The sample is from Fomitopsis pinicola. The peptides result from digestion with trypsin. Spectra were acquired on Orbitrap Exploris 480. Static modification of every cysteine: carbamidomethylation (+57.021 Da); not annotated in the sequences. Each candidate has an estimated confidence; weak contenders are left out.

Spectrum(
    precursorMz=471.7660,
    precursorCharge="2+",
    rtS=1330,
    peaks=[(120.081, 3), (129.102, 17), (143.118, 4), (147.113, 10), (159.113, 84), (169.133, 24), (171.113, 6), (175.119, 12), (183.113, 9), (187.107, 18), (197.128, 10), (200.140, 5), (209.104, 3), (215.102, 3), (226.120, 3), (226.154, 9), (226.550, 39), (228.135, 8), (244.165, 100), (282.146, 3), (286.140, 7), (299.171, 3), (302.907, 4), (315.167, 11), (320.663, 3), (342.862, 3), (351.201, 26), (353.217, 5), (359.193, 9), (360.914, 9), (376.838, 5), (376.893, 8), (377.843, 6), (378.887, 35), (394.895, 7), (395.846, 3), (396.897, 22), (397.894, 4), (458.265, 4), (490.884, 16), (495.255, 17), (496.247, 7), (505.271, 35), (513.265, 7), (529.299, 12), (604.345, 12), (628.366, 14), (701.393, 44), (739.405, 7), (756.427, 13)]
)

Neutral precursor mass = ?
941.517 Da, where the mass equals 2 times (m/z − 1.00728).

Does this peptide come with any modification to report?
The answer is no.

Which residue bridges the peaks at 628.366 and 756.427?
Delta = 128.061; match: glutamine (Q) (residue mass 128.059).

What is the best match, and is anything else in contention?
SVQVAVDPK, 0.99

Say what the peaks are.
{"y2": 244.165, "a2": 159.113, "b2": 187.107, "y1-H2O": 129.102, "y6": 628.366, "y7": 756.427, "y5": 529.299, "b3": 315.167, "y1": 147.113, "y2-H2O": 226.154, "y3": 359.193, "int AVD": 286.140, "y7-NH3": 739.405, "y4": 458.265, "int QVA": 299.171}

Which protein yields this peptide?
Aconitate hydratase, mitochondrial (DAEQUDRAFT_692351, A0A165PNW6, Daedalea quercina), residues 556 to 564 (shared; other genes: 1).

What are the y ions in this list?
y1, y2, y3, y4, y5, y6 and y7.